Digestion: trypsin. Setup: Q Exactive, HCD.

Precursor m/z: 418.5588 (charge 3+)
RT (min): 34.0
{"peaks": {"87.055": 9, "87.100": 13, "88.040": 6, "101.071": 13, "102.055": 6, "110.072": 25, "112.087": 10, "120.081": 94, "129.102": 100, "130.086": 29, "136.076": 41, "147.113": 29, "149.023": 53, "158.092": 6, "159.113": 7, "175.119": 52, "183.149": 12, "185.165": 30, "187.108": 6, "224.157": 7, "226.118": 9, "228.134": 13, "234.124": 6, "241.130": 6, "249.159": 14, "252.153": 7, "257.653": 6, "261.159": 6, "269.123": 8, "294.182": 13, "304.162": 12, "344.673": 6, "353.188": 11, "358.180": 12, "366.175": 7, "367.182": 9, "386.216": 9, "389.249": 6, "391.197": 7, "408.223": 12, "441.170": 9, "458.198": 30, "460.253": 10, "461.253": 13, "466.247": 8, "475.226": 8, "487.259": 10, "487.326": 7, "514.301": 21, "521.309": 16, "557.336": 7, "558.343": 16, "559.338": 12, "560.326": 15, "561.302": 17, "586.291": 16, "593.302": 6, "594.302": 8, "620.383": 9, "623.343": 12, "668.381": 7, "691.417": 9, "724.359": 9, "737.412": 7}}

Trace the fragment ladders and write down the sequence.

The precursor at m/z 418.5588 with charge 3+ has a neutral mass of 1252.655 Da.

With water plus a proton (19.018) as the starting point, the y ladder from the C-terminus reads:
y1 147.113: +128.095 = K
y2 294.182: +147.069 = F
y3 408.223: +114.041 = N
y4 521.309: +113.086 = L/I
y5 668.381: +147.072 = F
From the last y ion to the whole peptide (MH+): 585.28 = residues not identified by this step

b series, read from the N-terminus, beginning at a proton (1.007):
b(n) 458.198: +457.191 = residues not identified by this step
b(n) 586.291: +128.093 = K

These steps get as far as <gap 457.191>KFLNFK, leaving the gaps open. Mass does not tell L from I, so L stands for either.

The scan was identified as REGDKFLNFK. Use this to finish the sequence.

457.191 = REGD (calculated 457.192)
Whole peptide: calculated 1252.656 Da, measured 1252.655.

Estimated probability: 0.99
Marked peaks: 87.06: immonium N, 88.04: immonium D, 102.06: immonium E, 112.09: immonium R-NH3, 120.08: immonium F, 129.10: y1-H2O, 130.09: y1-NH3, 147.11: y1, 261.16: y4++, 269.12: b2-NH3, 294.18: y2, 358.18: b6-H2O++, 367.18: b6++, 391.20: y3-NH3, 408.22: y3, 441.17: b4-NH3, 458.20: b4, 521.31: y4, 586.29: b5, 668.38: y5